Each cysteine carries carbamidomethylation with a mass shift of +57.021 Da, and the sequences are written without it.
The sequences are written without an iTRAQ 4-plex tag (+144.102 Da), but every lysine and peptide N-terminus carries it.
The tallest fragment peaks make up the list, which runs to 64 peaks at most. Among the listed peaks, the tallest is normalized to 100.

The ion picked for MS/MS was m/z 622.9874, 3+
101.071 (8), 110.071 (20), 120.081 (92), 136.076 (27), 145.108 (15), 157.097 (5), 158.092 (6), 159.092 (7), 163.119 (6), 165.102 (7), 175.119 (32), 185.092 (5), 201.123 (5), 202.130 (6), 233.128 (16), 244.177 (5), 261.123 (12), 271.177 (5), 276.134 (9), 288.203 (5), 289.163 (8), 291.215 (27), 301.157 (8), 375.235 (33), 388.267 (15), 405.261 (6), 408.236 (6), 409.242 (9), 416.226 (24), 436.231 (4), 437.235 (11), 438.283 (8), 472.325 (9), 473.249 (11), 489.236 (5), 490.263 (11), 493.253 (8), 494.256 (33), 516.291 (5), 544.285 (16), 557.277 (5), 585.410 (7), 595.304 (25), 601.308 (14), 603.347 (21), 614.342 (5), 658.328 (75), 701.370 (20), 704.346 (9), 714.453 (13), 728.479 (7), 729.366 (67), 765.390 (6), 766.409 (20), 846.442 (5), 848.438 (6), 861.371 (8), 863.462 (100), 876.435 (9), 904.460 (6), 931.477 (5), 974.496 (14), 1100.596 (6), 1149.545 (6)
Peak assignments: y1 at 175.119 | y2 at 288.203 | y3 at 375.235 | y4 at 490.263 | y5 at 603.347 | y6 at 766.409 | y7 at 863.462 | b1 at 244.177 | b3 at 416.226 | b4 at 473.249 | b5 at 544.285 | b6 at 601.308 | b7 at 658.328 | b8 at 729.366 | b9 at 876.435 | y1-NH3 at 158.092 | y2-NH3 at 271.177 | y7-NH3 at 846.442 | y8-NH3 at 974.496 | a5 at 516.291 | a8 at 701.370 | a9 at 848.438 | internal SL at 201.123 | internal PY-CO at 233.128 | internal PY at 261.123 | internal FQ at 276.134 | internal PYLD at 489.236 | Q immonium at 101.071 | F immonium at 120.081 | Y immonium at 136.076 | intact tag at 145.108
Best hit: VGDGAGGAFQPYLDSLR
Conf.: confident
Calculated monoisotopic mass: 1865.9394 Da; Explained intensity: 69%; Bond coverage: 15 of 16; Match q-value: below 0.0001; Protein: Signal recognition particle receptor subunit beta (Srprb, P47758); Observed mass: 1865.940 Da; Residues the ladder does not order: G2-D3

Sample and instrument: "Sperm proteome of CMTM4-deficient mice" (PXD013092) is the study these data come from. The sample analysed here came from Mus musculus. Sample conditions: material: sperm; itraq mix: Cmtm4 knockout and wild type. The digesting enzyme was trypsin. MS instrument: Q Exactive.